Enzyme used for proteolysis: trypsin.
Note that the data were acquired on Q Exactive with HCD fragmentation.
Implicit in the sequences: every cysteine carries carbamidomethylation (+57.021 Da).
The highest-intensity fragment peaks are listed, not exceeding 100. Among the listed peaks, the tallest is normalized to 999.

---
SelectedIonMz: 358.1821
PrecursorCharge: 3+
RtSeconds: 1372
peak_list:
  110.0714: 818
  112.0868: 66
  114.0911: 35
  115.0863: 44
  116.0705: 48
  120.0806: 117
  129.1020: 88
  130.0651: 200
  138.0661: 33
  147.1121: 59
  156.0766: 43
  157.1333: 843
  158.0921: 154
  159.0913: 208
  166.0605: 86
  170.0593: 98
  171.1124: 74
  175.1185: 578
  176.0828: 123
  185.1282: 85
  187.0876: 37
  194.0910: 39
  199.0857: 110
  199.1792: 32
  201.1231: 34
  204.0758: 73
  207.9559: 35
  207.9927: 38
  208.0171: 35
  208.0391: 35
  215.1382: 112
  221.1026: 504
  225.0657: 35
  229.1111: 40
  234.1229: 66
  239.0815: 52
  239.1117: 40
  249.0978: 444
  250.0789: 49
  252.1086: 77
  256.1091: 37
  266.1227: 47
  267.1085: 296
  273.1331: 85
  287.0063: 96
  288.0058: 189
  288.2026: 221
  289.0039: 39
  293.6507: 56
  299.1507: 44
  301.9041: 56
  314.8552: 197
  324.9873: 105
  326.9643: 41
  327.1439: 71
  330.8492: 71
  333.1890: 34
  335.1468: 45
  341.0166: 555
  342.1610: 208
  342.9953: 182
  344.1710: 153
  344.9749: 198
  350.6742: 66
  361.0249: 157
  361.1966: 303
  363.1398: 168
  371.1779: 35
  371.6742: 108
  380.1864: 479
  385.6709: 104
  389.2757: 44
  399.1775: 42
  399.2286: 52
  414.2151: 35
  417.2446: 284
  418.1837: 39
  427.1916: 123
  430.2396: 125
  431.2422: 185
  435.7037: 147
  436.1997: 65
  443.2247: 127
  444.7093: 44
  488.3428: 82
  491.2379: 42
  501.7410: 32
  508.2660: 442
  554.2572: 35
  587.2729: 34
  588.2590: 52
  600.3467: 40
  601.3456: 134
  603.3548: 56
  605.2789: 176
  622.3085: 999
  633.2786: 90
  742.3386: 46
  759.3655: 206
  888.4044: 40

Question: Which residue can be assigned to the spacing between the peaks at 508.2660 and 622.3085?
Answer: A difference of 114.0425 is observed; it matches asparagine (N), residue mass 114.0429.

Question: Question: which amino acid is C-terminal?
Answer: R = arginine.

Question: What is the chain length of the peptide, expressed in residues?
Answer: Its length is 8 residues.

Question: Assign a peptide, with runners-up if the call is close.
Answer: AIEHNFWR
Match confidence: 0.99
Also possible: none found

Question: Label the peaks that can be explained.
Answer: imm H 110.07, imm R-NH3 112.09, imm F 120.08, a2 157.13, y1-NH3 158.09, imm W 159.09, y1 175.12, b2 185.13, internal EH-CO 239.11, internal EH-H2O 249.10, internal HN 252.11, internal EH 267.11, y2-NH3 344.17, y2 361.20, y5-NH3(2+) 371.67, y5(2+) 380.19, internal HNF 399.18, y6-H2O(2+) 435.70, y6-NH3(2+) 436.20, y6(2+) 444.71, y3-NH3 491.24, y3 508.27, y4-NH3 605.28, y4 622.31, y5-NH3 742.34, y5 759.37, y6 888.40

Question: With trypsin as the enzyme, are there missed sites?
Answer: No missed sites.

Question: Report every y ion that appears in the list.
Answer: y1, y2, y3, y4, y5 and y6.